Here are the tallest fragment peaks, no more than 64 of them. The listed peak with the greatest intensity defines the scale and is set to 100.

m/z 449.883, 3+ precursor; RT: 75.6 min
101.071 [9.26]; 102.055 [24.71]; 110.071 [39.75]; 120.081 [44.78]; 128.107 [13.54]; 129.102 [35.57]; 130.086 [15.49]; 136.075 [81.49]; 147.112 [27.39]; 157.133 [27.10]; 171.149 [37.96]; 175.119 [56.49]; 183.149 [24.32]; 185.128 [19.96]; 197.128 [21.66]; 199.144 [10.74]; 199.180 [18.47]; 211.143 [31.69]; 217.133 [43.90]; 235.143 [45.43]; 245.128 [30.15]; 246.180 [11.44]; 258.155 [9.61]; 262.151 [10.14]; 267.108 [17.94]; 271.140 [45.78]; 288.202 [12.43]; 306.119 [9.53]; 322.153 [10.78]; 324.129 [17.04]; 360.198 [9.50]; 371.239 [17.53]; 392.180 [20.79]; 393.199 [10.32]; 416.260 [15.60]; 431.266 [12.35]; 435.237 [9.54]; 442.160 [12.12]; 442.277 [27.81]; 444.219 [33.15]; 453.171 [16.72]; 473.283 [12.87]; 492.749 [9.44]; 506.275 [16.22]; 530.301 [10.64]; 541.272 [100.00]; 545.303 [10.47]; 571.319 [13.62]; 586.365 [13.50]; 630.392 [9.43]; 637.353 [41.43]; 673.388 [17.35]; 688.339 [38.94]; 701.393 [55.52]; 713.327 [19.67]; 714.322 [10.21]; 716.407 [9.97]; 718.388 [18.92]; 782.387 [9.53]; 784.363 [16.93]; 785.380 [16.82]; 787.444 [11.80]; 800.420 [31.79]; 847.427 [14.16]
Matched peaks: {"y1 +R": 175.119, "y2 +M[Oxidation]": 322.153, "y3 +L": 435.237, "y4 +A": 506.275, "y6 +FE": 782.387, "b6": 713.327, "y2-CH4SO": 258.155, "y3-CH4SO": 371.239, "y4-CH4SO": 442.277, "y4-NH3^2+": 245.128, "y5-CH4SO": 571.319, "y6-CH4SO": 718.388, "y7-CH4SO": 847.427, "immonium E": 102.055, "immonium H": 110.071, "immonium F": 120.081}
Putative peptide: LGEHEFEALM[Oxidation]R
Certainty: 99%
Modified residues: oxidation on M10
Calculated mass: 1346.6289 Da
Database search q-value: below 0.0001
Order not shown by the fragments: L1-E5

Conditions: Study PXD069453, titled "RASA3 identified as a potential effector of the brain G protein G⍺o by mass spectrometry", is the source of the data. The sample under study is from Mus musculus. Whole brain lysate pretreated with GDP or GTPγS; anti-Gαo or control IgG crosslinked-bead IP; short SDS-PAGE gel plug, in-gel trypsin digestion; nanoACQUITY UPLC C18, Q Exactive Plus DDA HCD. Sample details: material: whole brain lysate immunoprecipitate; treatment: anti-Gαo IP, GDP; dose: 100 µM nucleotide; extract: gel plug in-gel tryptic digest. For digestion, trypsin was used. Recorded on Q Exactive Plus.